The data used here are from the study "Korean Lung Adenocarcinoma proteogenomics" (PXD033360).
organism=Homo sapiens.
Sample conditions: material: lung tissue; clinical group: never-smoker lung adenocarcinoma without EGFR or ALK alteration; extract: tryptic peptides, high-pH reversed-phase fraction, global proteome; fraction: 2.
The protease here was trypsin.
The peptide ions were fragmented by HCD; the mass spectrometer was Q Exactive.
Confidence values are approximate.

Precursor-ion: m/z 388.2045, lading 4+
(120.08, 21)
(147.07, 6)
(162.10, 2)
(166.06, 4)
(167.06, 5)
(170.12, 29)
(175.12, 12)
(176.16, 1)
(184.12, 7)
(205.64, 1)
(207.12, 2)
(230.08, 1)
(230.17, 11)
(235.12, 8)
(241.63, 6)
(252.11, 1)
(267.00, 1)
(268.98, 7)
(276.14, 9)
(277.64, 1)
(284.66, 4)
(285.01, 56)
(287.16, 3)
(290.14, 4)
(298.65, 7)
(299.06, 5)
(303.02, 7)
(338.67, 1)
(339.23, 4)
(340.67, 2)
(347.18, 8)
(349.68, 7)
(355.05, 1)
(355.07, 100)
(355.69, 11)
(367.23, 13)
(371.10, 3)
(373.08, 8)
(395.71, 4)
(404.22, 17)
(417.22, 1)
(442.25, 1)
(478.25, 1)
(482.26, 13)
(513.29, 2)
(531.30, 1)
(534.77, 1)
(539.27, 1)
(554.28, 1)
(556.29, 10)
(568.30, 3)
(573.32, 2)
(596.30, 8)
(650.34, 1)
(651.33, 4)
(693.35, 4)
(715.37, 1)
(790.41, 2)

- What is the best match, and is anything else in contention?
  (+229.16)-HDNFPHNQRR
Probability: 99%
Alternatives: none in contention

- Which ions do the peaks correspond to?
  F immonium: 120.08
y6++: 404.22
b2: 482.26
b1: 367.23
y1: 175.12
tag ion: 230.17
y5++: 355.69
y4-NH3: 556.29
b3: 596.30
y5-NH3++: 347.18
b3++: 298.65
b1++: 184.12
b2++: 241.63
a1: 339.23
b3-NH3++: 290.14
y6-NH3++: 395.71
y5-NH3: 693.35
y4++: 287.16
a3: 568.30
y4: 573.32
y6-NH3: 790.41
y3-NH3: 442.25
y8++: 534.77